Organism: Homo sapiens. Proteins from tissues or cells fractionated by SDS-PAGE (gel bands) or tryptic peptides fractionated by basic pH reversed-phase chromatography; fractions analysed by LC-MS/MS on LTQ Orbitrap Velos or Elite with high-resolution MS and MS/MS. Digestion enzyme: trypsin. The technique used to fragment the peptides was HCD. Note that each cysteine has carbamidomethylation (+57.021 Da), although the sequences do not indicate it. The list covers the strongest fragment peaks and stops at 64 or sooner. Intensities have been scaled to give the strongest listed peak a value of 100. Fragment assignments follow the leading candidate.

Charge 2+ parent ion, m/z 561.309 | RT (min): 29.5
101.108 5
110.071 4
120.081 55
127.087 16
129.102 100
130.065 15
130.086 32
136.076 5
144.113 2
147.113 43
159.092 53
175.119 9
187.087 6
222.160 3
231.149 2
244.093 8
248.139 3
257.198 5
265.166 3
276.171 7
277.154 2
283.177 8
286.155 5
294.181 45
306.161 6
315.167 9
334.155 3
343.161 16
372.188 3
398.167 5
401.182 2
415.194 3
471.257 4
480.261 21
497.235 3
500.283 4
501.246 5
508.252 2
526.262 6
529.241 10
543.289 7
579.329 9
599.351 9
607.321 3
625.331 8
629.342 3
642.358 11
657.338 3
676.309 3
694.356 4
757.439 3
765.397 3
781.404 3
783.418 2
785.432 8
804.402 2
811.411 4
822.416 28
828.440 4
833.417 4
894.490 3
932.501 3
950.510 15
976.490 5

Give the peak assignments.
129.102 y1-H2O, 120.081 F immonium, 159.092 W immonium, 294.181 y2, 147.113 y1, 130.086 y1-NH3, 822.416 y7, 480.261 y3, 343.161 int GADV, 950.510 y8, 642.358 b6, 579.329 y4, 244.093 int GAD, 625.331 b6-NH3, 283.177 b2-NH3, 276.171 y2-H2O, 543.289 b5, 306.161 int WF-CO, 526.262 b5-NH3, 286.155 int VW, 101.108 K immonium, 828.440 b7, 694.356 y5, 811.411 b7-NH3, 932.501 y8-H2O, 334.155 int WF, 765.397 y6, 372.188 int KGAD, 804.402 y7-H2O, 401.182 int DVW, 277.154 y2-NH3, 144.113 a1

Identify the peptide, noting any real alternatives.
#1 (+43.01)-KKGADVWFK (very strong, 99%)

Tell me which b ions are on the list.
b5, b6 and b7.